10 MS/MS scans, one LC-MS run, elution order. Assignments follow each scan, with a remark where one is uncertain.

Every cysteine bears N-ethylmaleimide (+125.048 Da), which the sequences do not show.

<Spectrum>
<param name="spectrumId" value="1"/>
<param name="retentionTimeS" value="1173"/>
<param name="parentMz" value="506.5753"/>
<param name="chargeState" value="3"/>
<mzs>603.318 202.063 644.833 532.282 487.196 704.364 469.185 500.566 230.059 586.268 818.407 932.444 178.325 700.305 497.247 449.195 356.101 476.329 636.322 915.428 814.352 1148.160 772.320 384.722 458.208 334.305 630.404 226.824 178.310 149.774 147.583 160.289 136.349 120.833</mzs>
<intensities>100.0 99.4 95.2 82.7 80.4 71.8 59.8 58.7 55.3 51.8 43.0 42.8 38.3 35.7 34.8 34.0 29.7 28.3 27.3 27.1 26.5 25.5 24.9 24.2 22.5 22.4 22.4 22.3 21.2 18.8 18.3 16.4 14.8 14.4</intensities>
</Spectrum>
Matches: none found

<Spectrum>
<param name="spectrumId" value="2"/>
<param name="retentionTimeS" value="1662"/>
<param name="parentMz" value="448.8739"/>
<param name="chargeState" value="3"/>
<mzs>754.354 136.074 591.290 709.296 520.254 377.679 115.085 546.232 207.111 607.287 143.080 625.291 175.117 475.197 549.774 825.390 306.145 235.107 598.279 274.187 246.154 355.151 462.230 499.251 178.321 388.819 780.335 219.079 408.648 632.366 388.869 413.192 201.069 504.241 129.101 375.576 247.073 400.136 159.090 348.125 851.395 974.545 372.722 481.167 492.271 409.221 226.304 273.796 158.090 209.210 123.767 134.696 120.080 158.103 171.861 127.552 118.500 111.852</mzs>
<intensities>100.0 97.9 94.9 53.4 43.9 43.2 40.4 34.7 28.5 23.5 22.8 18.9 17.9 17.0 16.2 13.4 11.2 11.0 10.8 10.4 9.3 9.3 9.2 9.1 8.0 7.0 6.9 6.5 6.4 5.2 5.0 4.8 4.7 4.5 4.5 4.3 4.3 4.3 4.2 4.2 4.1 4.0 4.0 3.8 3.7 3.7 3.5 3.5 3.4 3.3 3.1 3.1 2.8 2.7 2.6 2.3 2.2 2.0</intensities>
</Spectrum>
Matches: unknown

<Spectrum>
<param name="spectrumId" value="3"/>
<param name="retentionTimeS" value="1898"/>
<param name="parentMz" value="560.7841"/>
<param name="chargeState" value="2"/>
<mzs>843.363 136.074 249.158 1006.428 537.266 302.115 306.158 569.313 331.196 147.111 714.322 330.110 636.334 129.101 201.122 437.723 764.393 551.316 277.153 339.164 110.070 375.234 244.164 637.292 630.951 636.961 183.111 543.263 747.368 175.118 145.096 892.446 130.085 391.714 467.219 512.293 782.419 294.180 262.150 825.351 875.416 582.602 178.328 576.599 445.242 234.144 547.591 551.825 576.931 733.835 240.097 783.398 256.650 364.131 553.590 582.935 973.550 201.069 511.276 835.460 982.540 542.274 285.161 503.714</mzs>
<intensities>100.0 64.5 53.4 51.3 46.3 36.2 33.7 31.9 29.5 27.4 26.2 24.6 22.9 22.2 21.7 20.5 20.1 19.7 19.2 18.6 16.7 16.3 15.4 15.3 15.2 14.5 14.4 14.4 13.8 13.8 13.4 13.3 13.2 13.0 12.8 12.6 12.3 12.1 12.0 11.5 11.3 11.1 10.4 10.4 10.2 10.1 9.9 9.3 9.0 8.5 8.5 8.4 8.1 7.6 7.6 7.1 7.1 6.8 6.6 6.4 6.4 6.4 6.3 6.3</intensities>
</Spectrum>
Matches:
1. EVQQVGGEFK: confident
Modified residues: none
Theoretical neutral mass: 1119.5560 Da
Precursor error: -2.1 ppm
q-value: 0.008
Stretches of unproven order: E1-V2, G6-E8
Identified fragments: y1-H2O = 129.10, y1-NH3 = 130.09, y1 = 147.11, a2 = 201.12, y2-NH3 = 277.15, y2 = 294.18, b3-H2O = 339.16, y8-H2O++ = 437.72, b4-H2O = 467.22, y5 = 537.27, y6 = 636.33, y7-NH3 = 747.37, y7 = 764.39, y8-NH3 = 875.42, y8 = 892.45

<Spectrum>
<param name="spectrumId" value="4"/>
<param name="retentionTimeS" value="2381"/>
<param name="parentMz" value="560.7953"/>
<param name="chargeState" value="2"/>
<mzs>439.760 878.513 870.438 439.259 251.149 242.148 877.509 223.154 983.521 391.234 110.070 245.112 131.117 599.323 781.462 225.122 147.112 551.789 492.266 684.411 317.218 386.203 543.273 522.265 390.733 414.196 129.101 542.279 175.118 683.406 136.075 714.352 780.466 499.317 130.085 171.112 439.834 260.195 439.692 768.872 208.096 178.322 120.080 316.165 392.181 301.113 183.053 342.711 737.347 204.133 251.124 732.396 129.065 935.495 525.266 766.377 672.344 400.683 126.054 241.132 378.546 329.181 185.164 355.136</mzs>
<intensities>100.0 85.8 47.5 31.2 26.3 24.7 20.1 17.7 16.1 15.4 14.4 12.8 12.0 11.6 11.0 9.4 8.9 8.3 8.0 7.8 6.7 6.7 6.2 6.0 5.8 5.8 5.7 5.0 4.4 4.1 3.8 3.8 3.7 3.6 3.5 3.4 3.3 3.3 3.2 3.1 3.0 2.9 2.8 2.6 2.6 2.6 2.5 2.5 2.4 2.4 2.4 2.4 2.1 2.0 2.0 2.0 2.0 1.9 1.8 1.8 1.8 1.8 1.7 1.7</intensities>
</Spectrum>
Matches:
1. KQLNDMMIK: doubtful
Identified fragments: y1-H2O = 129.10, y1-NH3 = 130.09, y1 = 147.11, y2 = 260.20, y3 = 391.23, precursor-H2O++ = 551.79, b5 = 599.32

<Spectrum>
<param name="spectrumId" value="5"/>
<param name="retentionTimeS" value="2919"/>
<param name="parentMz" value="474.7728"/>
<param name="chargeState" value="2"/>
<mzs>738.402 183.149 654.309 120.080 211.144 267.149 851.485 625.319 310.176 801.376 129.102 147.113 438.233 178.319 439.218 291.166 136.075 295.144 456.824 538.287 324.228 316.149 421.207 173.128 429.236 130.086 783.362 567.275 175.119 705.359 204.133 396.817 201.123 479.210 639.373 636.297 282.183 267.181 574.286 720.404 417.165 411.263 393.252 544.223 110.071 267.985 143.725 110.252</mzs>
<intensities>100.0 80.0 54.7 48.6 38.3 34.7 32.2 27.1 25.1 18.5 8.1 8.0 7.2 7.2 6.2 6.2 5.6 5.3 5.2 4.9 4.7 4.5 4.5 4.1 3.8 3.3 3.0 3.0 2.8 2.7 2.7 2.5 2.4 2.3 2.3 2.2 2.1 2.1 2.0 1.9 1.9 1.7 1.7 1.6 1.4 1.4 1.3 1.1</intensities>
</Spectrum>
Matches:
1. PIISVEYK: fairly confident
Modified residues: none
Theoretical neutral mass: 947.5328 Da
Precursor error: -1.8 ppm
Stretches of unproven order: none
Identified fragments: y1-H2O = 129.10, y1-NH3 = 130.09, immonium Y = 136.08, y1 = 147.11, int(IS-CO) = 173.13, a2 = 183.15, int(IS) = 201.12, b2 = 211.14, y2 = 310.18, int(SVE) = 316.15, b3 = 324.23, b4-H2O = 393.25, b4 = 411.26, y3-H2O = 421.21, int(ISVE) = 429.24, y3 = 439.22, int(SVEY) = 479.21, y4 = 538.29, y5 = 625.32, b6 = 639.37, y6 = 738.40, y7 = 851.49

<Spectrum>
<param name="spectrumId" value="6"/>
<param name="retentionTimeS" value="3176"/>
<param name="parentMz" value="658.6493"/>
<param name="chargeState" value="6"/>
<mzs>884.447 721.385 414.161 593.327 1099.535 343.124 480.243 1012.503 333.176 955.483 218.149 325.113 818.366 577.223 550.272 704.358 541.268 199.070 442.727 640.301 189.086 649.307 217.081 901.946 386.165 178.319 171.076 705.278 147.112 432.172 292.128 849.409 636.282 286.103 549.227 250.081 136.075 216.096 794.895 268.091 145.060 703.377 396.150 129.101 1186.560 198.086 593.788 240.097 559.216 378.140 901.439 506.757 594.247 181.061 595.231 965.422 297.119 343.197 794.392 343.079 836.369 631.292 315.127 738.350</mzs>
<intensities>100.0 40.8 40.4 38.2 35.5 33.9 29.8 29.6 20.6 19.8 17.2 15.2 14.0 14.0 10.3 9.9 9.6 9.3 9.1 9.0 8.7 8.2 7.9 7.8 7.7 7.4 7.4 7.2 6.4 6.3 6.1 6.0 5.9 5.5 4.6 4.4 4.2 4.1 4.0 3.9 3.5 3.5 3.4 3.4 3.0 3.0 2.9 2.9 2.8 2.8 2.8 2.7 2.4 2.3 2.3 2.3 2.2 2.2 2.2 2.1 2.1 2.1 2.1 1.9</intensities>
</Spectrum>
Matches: unidentified
Part of the spectrum fits: ESSGAYQLFDAK (2+), giving y1 = 147.11, b2 = 217.08, y2 = 218.15, y3 = 333.18, b5 = 432.17, y4 = 480.24, y5 = 593.33, b6 = 595.23, y6 = 721.39, y7 = 884.45, y8 = 955.48, y9 = 1012.50, y10 = 1099.54

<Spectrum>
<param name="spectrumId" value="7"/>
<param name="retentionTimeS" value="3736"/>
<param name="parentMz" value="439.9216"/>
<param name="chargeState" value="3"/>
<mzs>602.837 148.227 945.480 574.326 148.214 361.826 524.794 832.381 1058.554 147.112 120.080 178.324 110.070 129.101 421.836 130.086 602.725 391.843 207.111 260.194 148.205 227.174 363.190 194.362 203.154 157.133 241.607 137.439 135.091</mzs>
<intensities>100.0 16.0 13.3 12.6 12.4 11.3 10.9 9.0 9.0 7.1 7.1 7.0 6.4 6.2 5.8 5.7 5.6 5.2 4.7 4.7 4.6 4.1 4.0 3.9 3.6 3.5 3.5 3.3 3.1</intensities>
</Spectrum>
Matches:
1. LGVNRFEELLK: fairly confident
Modified residues: none
Theoretical neutral mass: 1316.7452 Da
Precursor error: -1.7 ppm
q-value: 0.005
Stretches of unproven order: N4-E8
Identified fragments: immonium F = 120.08, y1-H2O = 129.10, y1-NH3 = 130.09, y1 = 147.11, int(LL) = 227.17, y2 = 260.19, y8++ = 524.79, y9++ = 574.33, y10++ = 602.84, b8 = 945.48, b9 = 1058.55

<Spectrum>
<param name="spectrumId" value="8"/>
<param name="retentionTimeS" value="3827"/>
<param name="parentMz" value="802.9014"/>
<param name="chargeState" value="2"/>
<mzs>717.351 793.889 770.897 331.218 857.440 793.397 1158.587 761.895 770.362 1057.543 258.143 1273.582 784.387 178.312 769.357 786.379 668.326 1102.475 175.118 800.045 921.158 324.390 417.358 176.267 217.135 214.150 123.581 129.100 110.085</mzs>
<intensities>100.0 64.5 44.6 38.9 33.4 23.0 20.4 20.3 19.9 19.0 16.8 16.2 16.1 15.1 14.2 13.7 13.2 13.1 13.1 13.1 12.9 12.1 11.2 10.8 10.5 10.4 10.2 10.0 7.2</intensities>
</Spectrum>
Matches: none found

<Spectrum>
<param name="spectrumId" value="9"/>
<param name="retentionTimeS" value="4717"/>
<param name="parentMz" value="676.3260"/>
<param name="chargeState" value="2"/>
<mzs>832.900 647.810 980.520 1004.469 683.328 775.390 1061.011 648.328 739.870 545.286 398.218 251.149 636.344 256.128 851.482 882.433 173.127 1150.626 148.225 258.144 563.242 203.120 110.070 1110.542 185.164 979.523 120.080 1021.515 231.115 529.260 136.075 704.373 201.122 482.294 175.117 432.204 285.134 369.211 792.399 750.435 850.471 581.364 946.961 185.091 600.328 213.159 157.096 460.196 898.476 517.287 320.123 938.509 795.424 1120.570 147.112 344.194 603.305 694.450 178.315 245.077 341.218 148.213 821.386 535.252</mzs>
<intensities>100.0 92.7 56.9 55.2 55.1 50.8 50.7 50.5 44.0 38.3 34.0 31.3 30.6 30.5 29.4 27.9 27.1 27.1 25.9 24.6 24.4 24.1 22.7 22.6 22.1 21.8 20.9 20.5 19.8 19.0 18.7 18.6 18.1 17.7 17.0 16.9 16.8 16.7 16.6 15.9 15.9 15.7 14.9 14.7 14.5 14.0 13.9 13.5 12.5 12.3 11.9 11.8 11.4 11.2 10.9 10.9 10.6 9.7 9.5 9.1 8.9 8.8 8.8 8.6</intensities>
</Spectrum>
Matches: unidentified

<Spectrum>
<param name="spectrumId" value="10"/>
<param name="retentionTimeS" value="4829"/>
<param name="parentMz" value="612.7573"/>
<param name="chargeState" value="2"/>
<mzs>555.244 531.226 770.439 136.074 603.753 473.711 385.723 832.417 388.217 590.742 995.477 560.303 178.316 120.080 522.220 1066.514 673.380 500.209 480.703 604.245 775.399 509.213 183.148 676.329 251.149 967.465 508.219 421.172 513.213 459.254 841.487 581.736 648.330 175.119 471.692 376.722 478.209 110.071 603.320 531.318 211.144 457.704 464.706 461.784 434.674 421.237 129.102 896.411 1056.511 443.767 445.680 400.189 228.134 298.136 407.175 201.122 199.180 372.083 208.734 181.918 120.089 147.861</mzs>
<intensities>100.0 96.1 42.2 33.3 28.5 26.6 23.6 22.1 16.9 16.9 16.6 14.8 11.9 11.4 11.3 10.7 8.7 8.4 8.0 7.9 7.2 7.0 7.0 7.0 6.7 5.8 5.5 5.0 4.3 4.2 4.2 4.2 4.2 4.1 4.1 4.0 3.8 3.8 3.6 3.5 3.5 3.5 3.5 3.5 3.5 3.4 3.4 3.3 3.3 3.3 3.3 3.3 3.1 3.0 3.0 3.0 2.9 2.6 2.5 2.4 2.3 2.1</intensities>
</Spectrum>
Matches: unknown
Part of the spectrum fits: LHFFMVGYAPLTAPGSK (3+), giving b2 = 251.15, y4 = 388.22, y5 = 459.25, y6 = 560.30, b5 = 676.33, y8 = 770.44, b6 = 775.40, b7 = 832.42, b8 = 995.48, b9 = 1066.51

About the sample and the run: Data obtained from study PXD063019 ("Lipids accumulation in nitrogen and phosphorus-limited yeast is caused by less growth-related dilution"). Species listed for the study: Yarrowia lipolytica and Rhodotorula toruloides. Sample conditions: strain: IFO0880; material: cells; method: label-free data-dependent acquisition, Orbitrap Fusion Lumos. Enzymatic digestion was performed using trypsin. The experiment used HCD for fragmentation.